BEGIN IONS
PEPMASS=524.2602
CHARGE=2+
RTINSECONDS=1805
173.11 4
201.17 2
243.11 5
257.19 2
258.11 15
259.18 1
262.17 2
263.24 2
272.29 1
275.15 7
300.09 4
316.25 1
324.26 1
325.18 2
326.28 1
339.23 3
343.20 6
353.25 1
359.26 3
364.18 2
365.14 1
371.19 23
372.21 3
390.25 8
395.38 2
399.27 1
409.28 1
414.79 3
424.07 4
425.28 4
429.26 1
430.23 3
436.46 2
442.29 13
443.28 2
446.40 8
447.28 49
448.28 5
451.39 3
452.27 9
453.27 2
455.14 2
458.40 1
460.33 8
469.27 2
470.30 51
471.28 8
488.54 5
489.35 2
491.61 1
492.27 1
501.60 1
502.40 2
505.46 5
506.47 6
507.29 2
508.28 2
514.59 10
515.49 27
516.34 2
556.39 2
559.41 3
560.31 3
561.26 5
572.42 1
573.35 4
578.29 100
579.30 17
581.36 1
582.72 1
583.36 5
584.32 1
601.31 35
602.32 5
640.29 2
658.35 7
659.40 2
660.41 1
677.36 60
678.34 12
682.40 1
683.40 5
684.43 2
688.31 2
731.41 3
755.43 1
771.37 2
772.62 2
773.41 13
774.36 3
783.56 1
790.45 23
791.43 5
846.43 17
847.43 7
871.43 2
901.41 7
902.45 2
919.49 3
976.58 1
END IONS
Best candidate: AGELVMGDQK (confidence 99%)
Precursor error: -0.8 ppm; Intensity explained: 76%; Bond coverage: 8 of 9; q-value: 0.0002; Protein match: PTS system, glucose-specific IIBC component (ptsG-BC, Q183A0); Position in protein: 244-253; Protein's organism: Clostridioides difficile; Measured neutral mass: 1046.506 Da
Matched peaks: y(5) = 578.29 | y(6) = 677.36 | b(5) = 470.30 | y(4) = 447.28 | b(6) = 601.31 | p-H2O 2+ = 515.49 | b(4) = 371.19 | y(7) = 790.45 | y(5) M+1 = 579.30 | b(3) = 258.11 | a(5) = 442.29 | b(8) = 773.41 | y(6) M+1 = 678.34 | b(5)-H2O = 452.27 | y(3) = 390.25 | y(8) 2+ = 460.33 | b(5) M+1 = 471.28 | y(2) = 275.15 | b(7) = 658.35 | b(9) = 901.41 | a(4) = 343.20 | b(6)-H2O = 583.36 | b(6) M+1 = 602.32 | y(7) M+1 = 791.43 | y(5)-NH3 = 561.26 | y(4) M+1 = 448.28 | a(6) = 573.35 | b(8) M+1 = 774.36 | y(5)-H2O = 560.31 | y(6) 2+ = 339.23 | y(4)-NH3 = 430.23 | y(8) = 919.49 | y(2)-H2O = 257.19 | b(5)-H2O M+1 = 453.27 | b(6)-H2O M+1 = 584.32

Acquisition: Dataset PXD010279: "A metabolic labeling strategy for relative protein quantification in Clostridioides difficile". The sample derives from Clostridioides difficile 630. Sample conditions: strain: 630Δerm; material: cells; extract: cytosolic protein fraction; medium: brain heart infusion (BHI) complex medium; time: late exponential phase; internal standard: 15N-labelled cells grown on 15N-CDCM. The enzyme used for digestion was trypsin. For these measurements the instrument was LTQ Orbitrap Velos and fragmentation was done by CID. Fragment tolerance: 0.5 m/z.